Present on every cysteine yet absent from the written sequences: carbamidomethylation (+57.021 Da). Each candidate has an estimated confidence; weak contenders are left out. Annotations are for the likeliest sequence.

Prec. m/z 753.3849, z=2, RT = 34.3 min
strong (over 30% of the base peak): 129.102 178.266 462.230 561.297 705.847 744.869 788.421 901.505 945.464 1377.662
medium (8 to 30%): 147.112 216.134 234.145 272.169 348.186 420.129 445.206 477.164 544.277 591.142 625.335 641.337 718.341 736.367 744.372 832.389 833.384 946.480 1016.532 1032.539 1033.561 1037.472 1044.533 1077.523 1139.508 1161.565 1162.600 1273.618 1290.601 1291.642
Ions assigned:
- y(1) +K, 147.112
- y(2) +S, 234.145
- y(3) +N, 348.186
- y(4) +N, 462.230
- y(5) +V, 561.297
- y(7) +NI, 788.421
- y(8) +L, 901.505
- y(9) +M, 1032.539
- y(12) +SEE, 1377.662
- b(2) +KS, 216.134
- b(6), 718.341
- b(7) +N, 832.389
- b(8) +I, 945.464
- b(9) +V, 1044.533
- y(1)-H2O, 129.102
- y(4)-NH3, 445.206
- y(5)-NH3, 544.277
- y(11)-NH3, 1273.618
- precursor-H2O^2, 744.372
- precursor-NH3^2, 744.869
- int SEEM, 477.164
Candidate: KSEEMLNIVNNSK (high)
Molecular formula: C62H108N18O23S
Calculated monoisotopic mass: 1504.7555 Da
Intensity explained: 62%
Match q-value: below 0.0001
Protein: Cytochrome P450 1A2 (Cyp1a2, P00186)
Residues: 211-223
Observed mass: 1504.755 Da
Order taken from the database: none

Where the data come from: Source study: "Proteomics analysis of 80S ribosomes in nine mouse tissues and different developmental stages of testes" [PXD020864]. The sample derives from Mus musculus. Sample conditions: material: liver; time: adult; extract: 80S ribosome (monosome) proteins. Digestion was done with trypsin. MS/MS on Orbitrap Fusion Lumos, fragmentation by HCD.